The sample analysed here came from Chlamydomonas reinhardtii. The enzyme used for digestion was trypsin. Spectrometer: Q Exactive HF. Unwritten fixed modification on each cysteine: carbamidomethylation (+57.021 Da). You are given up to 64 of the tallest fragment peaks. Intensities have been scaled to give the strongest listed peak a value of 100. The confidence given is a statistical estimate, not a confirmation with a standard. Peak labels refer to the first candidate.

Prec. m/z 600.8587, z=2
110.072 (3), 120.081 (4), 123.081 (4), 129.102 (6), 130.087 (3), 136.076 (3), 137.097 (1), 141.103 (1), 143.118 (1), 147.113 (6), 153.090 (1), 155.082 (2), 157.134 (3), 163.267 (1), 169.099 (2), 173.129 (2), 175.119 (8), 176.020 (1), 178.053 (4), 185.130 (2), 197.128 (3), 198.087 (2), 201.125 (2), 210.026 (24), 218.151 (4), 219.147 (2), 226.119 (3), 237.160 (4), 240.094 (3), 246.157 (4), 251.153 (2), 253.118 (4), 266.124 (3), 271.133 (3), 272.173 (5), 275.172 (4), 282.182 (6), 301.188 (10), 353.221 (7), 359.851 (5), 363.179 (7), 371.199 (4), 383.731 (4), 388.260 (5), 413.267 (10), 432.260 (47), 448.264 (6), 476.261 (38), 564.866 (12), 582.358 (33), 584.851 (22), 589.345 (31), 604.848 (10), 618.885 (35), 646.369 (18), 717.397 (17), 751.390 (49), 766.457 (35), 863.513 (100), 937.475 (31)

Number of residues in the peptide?
Residue count: 12.

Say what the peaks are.
147.113 y1 +K
218.151 y2 +A
275.172 y3 +G
388.260 y4 +I
766.457 y8
383.731 y8 2+
863.513 y9 +P
432.260 y9 2+
129.102 y1-H2O
130.087 y1-NH3
201.125 y2-NH3
197.128 a2
226.119 internal PGA
266.124 internal GAH
363.179 internal PGAH
476.261 internal PGAHL
589.345 internal PGAHLI
110.072 Imm-H

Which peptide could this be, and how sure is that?
[Gln->pyro-Glu]-QLIPGAHLIGAK [98%]

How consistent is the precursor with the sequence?
The theoretical m/z is 600.8586, which gives an error of +0.2 ppm.

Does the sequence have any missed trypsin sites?
No site was missed.

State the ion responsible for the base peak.
m/z 863.513, ion y9, the last 9 residues (PGAHLIGAK), charge 1+.

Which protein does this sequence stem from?
DAGKc domain-containing protein (CHLRE_12g530550v5, A0A2K3D4S3), residues 58 to 69.